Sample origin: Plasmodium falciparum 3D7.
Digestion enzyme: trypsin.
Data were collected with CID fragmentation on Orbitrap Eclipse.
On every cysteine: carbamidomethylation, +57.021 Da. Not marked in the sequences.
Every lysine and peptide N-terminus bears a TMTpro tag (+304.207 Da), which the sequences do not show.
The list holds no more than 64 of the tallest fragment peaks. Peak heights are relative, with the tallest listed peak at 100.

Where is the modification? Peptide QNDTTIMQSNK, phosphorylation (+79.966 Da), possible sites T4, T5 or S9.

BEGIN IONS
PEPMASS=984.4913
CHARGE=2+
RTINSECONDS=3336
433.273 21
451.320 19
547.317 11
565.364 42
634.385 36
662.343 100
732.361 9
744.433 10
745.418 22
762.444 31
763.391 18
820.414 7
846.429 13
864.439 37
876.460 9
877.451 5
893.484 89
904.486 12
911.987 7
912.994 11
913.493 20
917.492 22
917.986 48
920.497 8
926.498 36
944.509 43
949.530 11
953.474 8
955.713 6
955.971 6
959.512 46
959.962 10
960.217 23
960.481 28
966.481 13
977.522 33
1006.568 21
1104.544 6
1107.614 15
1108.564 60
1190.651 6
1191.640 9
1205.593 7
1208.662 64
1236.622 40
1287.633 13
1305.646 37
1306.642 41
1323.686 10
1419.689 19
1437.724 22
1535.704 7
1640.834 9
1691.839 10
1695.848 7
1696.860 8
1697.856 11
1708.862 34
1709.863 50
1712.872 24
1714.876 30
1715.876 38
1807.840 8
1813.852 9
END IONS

Evidence: b5 at 864.439, b7 at 1108.564 and b8 at 1236.622. Fits S9. Does not fit T5. With the modification on S9 there is a fit to b5 at 864.439, b7 at 1108.564 and b8 at 1236.622; with it on T4 there is not. The site turns out to be S9: QNDTTIMQS[+79.9663]NK.

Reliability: 99%
Marked peaks: y1 (451.320), y2 (565.364), y3 (732.361), y6 (1104.544), y7 (1205.593), y8 (1306.642), y10 (1535.704), b1 (433.273), b2 (547.317), b3 (662.343), b4 (763.391), b5 (864.439), b6 (977.522), b7 (1108.564), b8 (1236.622), y3-H3PO4 (634.385), y4-H3PO4 (762.444), y5-H3PO4 (893.484), y6-H3PO4 (1006.568), y7-H3PO4 (1107.614), y8-H3PO4 (1208.662), y9-H3PO4 (1323.686), y10-H3PO4 (1437.724), b5-H2O (846.429), b6-H2O (959.512), b9-H3PO4 (1305.646), b10-H3PO4 (1419.689), a6 (949.530)